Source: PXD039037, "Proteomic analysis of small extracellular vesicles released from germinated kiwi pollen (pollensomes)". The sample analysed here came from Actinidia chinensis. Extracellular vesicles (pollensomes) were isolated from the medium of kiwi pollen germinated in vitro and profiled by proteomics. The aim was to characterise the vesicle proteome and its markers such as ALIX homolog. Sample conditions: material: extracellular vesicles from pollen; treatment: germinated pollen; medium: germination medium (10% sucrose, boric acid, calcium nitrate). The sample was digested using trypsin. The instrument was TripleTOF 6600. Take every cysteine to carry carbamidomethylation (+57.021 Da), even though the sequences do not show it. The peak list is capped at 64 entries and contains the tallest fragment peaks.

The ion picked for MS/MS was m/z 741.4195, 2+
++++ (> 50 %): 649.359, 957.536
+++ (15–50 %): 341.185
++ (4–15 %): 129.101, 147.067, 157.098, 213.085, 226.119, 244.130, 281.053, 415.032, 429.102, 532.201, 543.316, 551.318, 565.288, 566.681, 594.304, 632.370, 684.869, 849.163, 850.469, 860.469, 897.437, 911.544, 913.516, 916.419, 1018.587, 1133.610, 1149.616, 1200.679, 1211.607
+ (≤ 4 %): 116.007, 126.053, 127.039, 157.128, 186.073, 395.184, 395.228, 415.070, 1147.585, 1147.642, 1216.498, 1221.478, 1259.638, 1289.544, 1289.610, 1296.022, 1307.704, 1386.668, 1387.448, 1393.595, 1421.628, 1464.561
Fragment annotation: 213.09 internal-PD, 244.13 internal-DK, 543.32 y10++, 551.32 internal-PDKPL, 632.37 y6, 649.36 y12++, 684.87 y13++, 850.47 b8, 860.47 y8, 957.54 y9, 1200.68 y11, 1307.70 b13
Putative IDs:
* LAPDKPLDSAVLSR - 65%
* IAPDKPLDSAVLSR - 30%
The I/L forms fit the peaks equally well.